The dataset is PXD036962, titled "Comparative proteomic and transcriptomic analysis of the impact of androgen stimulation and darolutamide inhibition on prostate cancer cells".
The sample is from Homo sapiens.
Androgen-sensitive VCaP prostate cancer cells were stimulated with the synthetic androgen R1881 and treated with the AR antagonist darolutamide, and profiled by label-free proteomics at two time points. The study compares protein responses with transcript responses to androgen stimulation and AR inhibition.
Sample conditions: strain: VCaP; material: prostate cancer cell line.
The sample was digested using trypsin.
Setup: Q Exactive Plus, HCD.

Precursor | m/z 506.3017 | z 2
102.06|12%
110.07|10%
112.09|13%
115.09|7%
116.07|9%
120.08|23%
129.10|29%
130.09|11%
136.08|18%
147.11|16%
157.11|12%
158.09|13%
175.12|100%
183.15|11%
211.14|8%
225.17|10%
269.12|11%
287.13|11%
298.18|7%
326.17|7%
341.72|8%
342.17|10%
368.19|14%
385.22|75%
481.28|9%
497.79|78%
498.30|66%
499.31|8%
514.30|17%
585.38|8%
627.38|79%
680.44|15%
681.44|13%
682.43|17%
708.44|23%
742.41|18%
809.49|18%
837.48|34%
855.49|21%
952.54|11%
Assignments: y1 +R (175.12), y4 +PIE (514.30), y5 +L (627.38), y6 +D (742.41), y7 +L (855.49), b3 +RLD (385.22), b5(2+) +LP (298.18), b6 +I (708.44), b7 +E (837.48), y1-H2O (157.11), y1-NH3 (158.09), y2-NH3 (287.13), b3-NH3 (368.19), b4-NH3 (481.28), a6 (680.44), a7 (809.49), prec-NH3(2+) (497.79), LP-CO internal (183.15), LP internal (211.14), DLP internal (326.17), imm(E) (102.06), imm(R-NH3) (112.09)
Proposed sequence: RLDLPIER [99%]
Mods: none
Share of listed intensity explained: 68%
Bond coverage: 7 of 7
Source protein: CTP synthase 1 (CTPS1, P17812)
Residues: 269-276
Protein's organism: Homo sapiens
Observed mass: 1010.589 Da